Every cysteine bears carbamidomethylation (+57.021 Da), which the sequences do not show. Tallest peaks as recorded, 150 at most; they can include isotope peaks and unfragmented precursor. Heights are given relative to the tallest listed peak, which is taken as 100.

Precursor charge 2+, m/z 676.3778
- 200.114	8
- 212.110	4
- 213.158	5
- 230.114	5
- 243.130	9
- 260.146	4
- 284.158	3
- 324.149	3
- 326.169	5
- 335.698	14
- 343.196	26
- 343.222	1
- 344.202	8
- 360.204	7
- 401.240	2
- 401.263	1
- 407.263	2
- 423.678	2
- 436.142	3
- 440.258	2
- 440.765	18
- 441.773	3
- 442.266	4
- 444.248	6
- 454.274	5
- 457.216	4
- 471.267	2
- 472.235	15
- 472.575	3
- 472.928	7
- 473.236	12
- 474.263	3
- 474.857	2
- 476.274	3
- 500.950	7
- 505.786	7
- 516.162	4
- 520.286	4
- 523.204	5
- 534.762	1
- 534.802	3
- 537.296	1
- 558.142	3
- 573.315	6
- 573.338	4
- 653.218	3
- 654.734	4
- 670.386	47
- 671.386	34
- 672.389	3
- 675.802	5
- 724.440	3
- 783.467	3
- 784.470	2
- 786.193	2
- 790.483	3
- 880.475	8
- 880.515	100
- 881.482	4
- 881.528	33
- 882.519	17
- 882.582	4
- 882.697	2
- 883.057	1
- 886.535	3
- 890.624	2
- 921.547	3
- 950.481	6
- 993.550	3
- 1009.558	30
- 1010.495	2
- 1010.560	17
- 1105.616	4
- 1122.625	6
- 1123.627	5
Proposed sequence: [Carbamyl]-SVIEPLPVTPTR
ID confidence: highly likely, 85%
Modifications: carbamylation on the N-terminus; Formula: C60H102N16O19; Protein: Serine/threonine-protein kinase PAK 1 (Pak1, P35465); Organism: Rattus norvegicus; Order taken from the database: S1-V2, T9-R12
Peaks accounted for: 213.158 internal-VI | 230.114 b2 | 335.698 y6++ | 343.196 b3 | 344.202 b3 isotope | 407.263 internal-PLPV | 440.765 y8++ | 472.235 b4 | 474.263 y4 | 573.338 y5 | 670.386 y6 | 671.386 y6 isotope | 672.389 y6 2nd isotope | 783.467 y7 | 784.470 y7 isotope | 880.515 y8 | 1009.558 y9 | 1010.560 y9 isotope | 1105.616 y10-NH3 | 1122.625 y10 | 1123.627 y10 isotope

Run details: The material is from Rattus norvegicus. The sample: material: primary oligodendrocyte culture cells; treatment: anti-PAK1 immunoprecipitation; time: 4 days in vitro; extract: PAK1 immunoprecipitate, in-gel trypsin digest. Digested with trypsin. Data acquired on timsTOF Pro.